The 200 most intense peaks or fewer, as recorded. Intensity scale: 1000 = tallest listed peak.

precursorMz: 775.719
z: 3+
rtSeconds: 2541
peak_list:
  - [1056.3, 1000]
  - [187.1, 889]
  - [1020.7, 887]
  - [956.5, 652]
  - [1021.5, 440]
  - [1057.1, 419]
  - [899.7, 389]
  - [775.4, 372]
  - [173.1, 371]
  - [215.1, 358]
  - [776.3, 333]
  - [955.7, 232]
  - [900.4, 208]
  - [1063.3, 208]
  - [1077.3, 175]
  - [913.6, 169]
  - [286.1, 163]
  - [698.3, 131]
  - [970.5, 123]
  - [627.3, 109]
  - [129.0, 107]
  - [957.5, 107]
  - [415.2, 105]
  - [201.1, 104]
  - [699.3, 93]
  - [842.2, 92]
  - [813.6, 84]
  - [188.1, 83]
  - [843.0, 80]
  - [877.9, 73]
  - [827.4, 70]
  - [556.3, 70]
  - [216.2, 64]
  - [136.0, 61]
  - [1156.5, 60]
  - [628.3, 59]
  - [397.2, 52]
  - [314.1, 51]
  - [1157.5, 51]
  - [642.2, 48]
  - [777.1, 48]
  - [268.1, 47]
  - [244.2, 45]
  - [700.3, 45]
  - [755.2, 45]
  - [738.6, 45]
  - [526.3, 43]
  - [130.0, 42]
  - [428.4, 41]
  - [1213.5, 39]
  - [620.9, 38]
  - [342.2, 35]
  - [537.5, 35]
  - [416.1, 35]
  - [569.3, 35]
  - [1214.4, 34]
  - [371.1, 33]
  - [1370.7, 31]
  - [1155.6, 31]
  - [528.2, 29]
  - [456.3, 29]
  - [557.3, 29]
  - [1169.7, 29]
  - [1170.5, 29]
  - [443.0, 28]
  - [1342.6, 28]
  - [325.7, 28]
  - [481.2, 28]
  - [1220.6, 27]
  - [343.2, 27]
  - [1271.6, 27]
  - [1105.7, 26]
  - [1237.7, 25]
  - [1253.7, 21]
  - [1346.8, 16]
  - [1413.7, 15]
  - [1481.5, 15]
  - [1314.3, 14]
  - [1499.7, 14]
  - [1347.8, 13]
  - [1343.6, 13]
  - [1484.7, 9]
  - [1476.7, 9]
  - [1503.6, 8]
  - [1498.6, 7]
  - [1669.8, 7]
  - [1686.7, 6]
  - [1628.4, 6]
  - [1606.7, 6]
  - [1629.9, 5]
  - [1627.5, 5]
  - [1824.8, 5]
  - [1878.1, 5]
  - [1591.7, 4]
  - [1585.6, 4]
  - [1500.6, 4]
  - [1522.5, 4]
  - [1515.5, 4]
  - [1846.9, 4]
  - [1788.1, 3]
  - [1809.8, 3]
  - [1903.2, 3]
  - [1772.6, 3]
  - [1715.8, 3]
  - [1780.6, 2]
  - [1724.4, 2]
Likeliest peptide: TLAEINANRADAEEEAANRIPG
Certainty: high
Other candidates: none in contention
PTMs: none; Explained intensity: 60%; Bonds covered: 13 of 21; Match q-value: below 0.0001; Neutral mass: 2324.135 Da; Order taken from the database: T1-L2, A3-E4, A7-R9, N18-I20, P21-G22
Fragment matches:
y(20)++ 1056.3
a(2) 187.1
y(19)++ or b(19)++ 1020.7
y(9) 956.5
y(17)++ 899.7
y(2) 173.1
b(2) 215.1
y(18)++ 955.7
b(20)++ 1077.3
y(3) or b(3) 286.1
y(7) 698.3
y(6) 627.3
y(9) M+1 957.5
b(4) 415.2
y(16)++ 842.2
y(5) 556.3
y(11) 1156.5
y(6) M+1 628.3
b(4)-H2O 397.2
y(6)++ 314.1
y(11) M+1 1157.5
b(6) 642.2
b(12)++ 620.9
b(4) M+1 416.1
b(5) 528.2
y(5) M+1 557.3
b(11) 1169.7
y(13) 1342.6
y(12) 1271.6
y(13) M+1 1343.6

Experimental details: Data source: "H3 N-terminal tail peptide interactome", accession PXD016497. The biological material was derived from Xenopus laevis. Sample details: material: egg extract; extract: biotinylated H3.3 N-terminal tail peptide pull-down, streptavidin beads. Digestion: trypsin. The fragmentation method was HCD, and the measurements were made on Orbitrap Fusion. MS2 resolution: low (0.5 m/z tolerance).